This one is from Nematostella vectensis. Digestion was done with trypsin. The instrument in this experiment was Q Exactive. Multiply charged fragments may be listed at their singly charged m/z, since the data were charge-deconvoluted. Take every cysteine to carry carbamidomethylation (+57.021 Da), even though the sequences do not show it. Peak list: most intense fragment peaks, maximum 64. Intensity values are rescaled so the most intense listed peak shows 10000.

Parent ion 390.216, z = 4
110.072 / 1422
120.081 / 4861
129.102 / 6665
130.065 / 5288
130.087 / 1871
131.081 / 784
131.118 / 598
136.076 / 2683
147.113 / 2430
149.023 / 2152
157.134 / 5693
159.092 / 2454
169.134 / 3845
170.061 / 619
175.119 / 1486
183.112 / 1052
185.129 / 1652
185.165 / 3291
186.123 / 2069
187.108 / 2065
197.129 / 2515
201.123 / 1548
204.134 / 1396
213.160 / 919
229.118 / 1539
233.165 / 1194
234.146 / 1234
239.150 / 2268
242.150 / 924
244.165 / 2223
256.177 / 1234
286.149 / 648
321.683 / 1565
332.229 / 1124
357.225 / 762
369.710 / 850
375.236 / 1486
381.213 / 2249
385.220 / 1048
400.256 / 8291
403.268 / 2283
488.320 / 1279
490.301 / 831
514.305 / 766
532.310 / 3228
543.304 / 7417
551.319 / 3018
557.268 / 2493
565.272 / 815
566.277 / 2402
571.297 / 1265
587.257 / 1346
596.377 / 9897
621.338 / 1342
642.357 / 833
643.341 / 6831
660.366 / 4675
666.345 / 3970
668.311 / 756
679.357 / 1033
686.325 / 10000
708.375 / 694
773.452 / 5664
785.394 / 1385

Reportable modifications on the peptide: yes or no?
No, none.

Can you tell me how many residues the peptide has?
Number of residues: 13.

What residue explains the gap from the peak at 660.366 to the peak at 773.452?
Here the gap is 113.086, a match for leucine or isoleucine (L/I) with its residue mass of 113.084.

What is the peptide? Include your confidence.
VREWDVIQEAGKK
P(correct): 98%

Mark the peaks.
686.325  b5+
543.304  a4+
643.341  y6-NH3+
129.102  y1-H2O+
773.452  y7+
120.081  b2-NH3++
660.366  y6+
532.310  y5+
159.092  imm W
147.113  y1+
403.268  y4+
239.150  b2-NH3+
130.087  y1-NH3+
321.683  y6-H2O++
785.394  b6+
587.257  internal REWD
571.297  b4+
256.177  b2+
332.229  y3+
385.220  b3+
642.357  y6-H2O+
514.305  y5-H2O+
357.225  a3+
668.311  b5-H2O+

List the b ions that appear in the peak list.
b2, b3, b4, b5 and b6.

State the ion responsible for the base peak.
Ion: b5+. m/z: 686.325. Corresponds to the first 5 residues (VREWD), charge 1+.